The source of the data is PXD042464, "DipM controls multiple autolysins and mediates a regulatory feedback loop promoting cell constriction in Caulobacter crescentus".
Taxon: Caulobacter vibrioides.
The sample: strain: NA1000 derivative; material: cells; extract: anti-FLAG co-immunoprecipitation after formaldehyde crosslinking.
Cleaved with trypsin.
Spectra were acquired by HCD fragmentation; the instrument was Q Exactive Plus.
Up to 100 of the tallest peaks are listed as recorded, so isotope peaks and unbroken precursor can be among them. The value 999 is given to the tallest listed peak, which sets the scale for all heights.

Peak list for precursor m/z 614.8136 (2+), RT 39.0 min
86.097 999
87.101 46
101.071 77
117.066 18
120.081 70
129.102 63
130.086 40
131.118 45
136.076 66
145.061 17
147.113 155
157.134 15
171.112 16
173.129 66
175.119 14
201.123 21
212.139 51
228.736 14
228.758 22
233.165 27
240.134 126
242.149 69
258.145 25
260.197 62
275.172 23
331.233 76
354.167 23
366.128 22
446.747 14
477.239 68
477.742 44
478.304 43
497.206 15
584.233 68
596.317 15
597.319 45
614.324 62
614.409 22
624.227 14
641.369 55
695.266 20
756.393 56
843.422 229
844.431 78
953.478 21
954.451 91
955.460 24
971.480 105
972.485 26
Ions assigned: 147.113: y1 +K, 260.197: y2 +I, 331.233: y3 +A, 478.304: y4 +F, 641.369: y5 +Y, 756.393: y6 +D, 843.422: y7 +S, 971.480: y8 +Q, 145.061: b2 +GS, 258.145: b3 +I, 129.102: y1-H2O, 130.086: y1-NH3, 953.478: y8-H2O, 954.451: y8-NH3, 477.239: y8-H2O++, 240.134: b3-H2O, 117.066: a2, 173.129: int. SI-CO, 201.123: int. SI, 242.149: int. IQ, 366.128: int. SDY, 497.206: int. DYFA, 86.097: imm(L/I), 101.071: imm(Q), 120.081: imm(F), 136.076: imm(Y), 87.101: imm(L/I) M+1, 477.742: y8-H2O++ M+1, 844.431: y7 M+1, 955.460: y8-NH3 M+1, 972.485: y8 M+1
Match: GSIQSDYFAIK 99%
Share of listed intensity explained: 85% | Bonds covered: 9 of 10 | Order not shown by the fragments: G1-S2